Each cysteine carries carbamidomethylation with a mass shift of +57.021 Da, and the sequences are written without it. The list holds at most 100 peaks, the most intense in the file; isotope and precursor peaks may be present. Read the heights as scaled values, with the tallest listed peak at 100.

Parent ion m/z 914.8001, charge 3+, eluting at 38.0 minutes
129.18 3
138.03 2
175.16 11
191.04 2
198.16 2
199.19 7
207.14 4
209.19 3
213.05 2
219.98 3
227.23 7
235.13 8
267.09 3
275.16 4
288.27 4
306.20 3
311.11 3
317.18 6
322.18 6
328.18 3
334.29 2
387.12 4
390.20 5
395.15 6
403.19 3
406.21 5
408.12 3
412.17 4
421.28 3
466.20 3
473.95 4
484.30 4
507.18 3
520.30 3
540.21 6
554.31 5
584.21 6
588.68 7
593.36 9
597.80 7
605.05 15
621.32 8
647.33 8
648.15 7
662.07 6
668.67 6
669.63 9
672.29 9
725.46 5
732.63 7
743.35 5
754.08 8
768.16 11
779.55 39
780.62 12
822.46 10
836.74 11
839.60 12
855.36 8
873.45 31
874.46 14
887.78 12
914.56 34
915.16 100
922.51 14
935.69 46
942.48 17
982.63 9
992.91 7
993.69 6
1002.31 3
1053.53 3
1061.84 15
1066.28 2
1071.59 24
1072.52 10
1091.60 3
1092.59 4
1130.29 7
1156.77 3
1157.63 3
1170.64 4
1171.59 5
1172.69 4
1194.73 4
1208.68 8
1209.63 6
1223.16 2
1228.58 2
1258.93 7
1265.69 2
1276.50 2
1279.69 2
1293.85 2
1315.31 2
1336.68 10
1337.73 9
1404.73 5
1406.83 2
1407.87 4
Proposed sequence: LLAGEHHDPHSVLGAHEYPGHTVIR (confidence 99%)
Modifications: none; Formula: C122H184N38O35; Bond coverage: 18 of 24; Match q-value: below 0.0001; Protein: 1,4-alpha-glucan branching enzyme GlgB (glgB, A0R1Y4); Residues: 23-47; Protein's organism: Mycolicibacterium smegmatis
Fragment assignments: 175.16 y_1 | 199.19 a_2 | 209.19 b_2-H2O | 227.23 b_2 | 288.27 y_2 | 311.11 b_6++ | 466.20 b_5-H2O | 484.30 b_5 | 554.31 b_10++ | 593.36 a_6 | 597.80 b_11++ | 605.05 y_10++ | 621.32 b_6 | 647.33 b_12++ | 725.46 y_13++ | 732.63 b_14++ | 754.08 y_20+++ | 768.16 b_15++ | 779.55 y_7 | 780.62 y_7 M+1 | 836.74 b_16++ | 839.60 y_23+++ | 855.36 b_8-H2O | 873.45 b_8 | 874.46 b_8 M+1 | 935.69 y_17++ | 942.48 y_8 | 982.63 b_18++ | 992.91 y_18++ | 1061.84 y_19++ | 1071.59 y_9 | 1072.52 y_9 M+1 | 1130.29 y_20++ | 1208.68 y_10 | 1209.63 y_10 M+1 | 1223.16 y_22++ | 1258.93 y_23++ | 1279.69 y_11 | 1315.31 y_24++ | 1336.68 y_12 | 1337.73 y_12 M+1 | 1406.83 b_13

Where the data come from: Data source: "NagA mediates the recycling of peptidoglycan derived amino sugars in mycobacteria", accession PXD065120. Sample organism: Mycolicibacterium smegmatis. Whole-cell proteomics of Mycobacterium smegmatis wild type and a nagA deletion mutant grown in 7H9 medium to mid-exponential phase. The study asks how loss of the GlcNAc-6-P deacetylase NagA changes cell wall related protein abundance. The sample: material: whole cells; medium: Middlebrook 7H9; time: mid-exponential phase (OD600 0.8); genotype: nagA deletion mutant. Cleavage enzyme: trypsin. Analysis was carried out on Orbitrap Fusion. Fragment m/z values are accurate only to about 0.5.